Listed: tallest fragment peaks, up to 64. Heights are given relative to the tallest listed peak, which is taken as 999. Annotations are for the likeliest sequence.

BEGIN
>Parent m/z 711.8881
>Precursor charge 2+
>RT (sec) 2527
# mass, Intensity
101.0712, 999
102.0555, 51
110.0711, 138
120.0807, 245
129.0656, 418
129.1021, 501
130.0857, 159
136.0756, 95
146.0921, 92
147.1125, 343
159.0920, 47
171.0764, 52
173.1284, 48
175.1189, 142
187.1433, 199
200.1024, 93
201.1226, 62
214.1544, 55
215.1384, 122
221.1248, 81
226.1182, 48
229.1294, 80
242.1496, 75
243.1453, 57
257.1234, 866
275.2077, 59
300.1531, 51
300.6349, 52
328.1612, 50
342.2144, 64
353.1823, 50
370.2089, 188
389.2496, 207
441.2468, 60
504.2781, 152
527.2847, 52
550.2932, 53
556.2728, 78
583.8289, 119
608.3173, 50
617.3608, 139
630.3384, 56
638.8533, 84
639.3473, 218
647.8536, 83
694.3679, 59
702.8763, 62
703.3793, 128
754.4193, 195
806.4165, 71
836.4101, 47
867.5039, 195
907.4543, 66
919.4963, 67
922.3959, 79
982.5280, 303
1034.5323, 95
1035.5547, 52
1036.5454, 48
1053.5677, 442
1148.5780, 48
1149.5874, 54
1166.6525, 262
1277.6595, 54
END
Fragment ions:
- y1+ +K, 147.1125
- y2+ +K, 275.2077
- y3+ +N, 389.2496
- y4+ +D, 504.2781
- y5+ +L, 617.3608
- y6+ +H, 754.4193
- y7+ +L, 867.5039
- y8+ +D, 982.5280
- y9+ +A, 1053.5677
- y9++, 527.2847
- y10+ +L, 1166.6525
- y10++, 583.8289
- y11++ +Q, 647.8536
- b2+ +GA, 129.0656
- b3+ +Q, 257.1234
- b4+ +L, 370.2089
- b5+ +A, 441.2468
- b6+ +D, 556.2728
- b8+ +LH, 806.4165
- b9+ +L, 919.4963
- b10+ +D, 1034.5323
- b11+ +N, 1148.5780
- y1-H2O+, 129.1021
- y1-NH3+, 130.0857
- y9-H2O+, 1035.5547
- y9-NH3+, 1036.5454
- y11-H2O++, 638.8533
- y11-NH3++, 639.3473
- b4-NH3+, 353.1823
- a2+, 101.0712
- a3+, 229.1294
- a4+, 342.2144
- p-H2O++, 702.8763
- p-NH3++, 703.3793
- int. AQ, 200.1024
- int. QL-CO, 214.1544
- int. QL, 242.1496
- int. NK, 243.1453
- int. LAD, 300.1531
- Imm-H, 110.0711
- b11+ M+1, 1149.5874
Peptide: GAQLADLHLDNKK
Estimated confidence: 99%
Mods: none
Calculated monoisotopic mass: 1421.7627 Da
Precursor error: -0.7 ppm
Bond coverage: 11 of 12
Observed mass: 1421.762 Da
Termini: one end was not made by the enzyme
Order not fixed by the main ion series: G1-A2

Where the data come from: Taxonomy: Homo sapiens. Conditions of this sample: strain: HEK293; material: cell lysate; extract: GFP-Trap affinity pull-down. Protein cleavage by trypsin. Recorded with HCD fragmentation (instrument: Q Exactive HF-X).